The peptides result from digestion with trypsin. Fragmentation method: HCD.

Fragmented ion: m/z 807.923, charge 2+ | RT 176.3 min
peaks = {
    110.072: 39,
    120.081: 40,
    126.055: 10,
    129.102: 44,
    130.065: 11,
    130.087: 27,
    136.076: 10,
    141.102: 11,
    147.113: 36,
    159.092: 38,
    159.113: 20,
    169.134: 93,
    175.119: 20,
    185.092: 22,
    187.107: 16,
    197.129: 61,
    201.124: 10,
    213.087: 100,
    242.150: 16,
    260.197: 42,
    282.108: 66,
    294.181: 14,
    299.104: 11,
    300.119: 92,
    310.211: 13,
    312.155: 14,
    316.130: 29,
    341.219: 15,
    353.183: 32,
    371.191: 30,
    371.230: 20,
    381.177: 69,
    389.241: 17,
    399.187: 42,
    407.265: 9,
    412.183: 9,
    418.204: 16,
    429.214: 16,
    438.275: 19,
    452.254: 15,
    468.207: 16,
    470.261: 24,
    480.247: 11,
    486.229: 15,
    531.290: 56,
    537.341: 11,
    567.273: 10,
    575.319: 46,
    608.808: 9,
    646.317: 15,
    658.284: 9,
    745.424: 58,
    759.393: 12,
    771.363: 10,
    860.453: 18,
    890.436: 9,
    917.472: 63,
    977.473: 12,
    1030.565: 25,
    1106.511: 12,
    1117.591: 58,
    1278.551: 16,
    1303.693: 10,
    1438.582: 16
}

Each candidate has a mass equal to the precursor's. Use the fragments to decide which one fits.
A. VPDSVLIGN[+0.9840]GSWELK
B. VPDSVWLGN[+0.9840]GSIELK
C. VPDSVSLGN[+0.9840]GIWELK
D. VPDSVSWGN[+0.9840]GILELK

C, peptide VPDSVSLGN[+0.9840]GIWELK.

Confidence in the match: 99%
Identified fragments: 147.113 y1 | 260.197 y2 | 389.241 y3 | 575.319 y4 | 745.424 y6 | 860.453 y7 | 917.472 y8 | 1030.565 y9 | 1117.591 y10 | 1303.693 y12 | 197.129 b2 | 312.155 b3 | 399.187 b4 | 129.102 y1-H2O | 130.087 y1-NH3 | 371.230 y3-H2O | 381.177 b4-H2O | 480.247 b5-H2O | 567.273 b6-H2O | 169.134 a2 | 371.191 a4 | 159.113 internal-SV-CO | 185.092 internal-PD-CO | 187.107 internal-SV | 201.124 internal-SL | 213.087 internal-PD | 282.108 internal-PDS-H2O | 300.119 internal-PDS | 316.130 internal-WE | 429.214 internal-IWE | 159.092 W immonium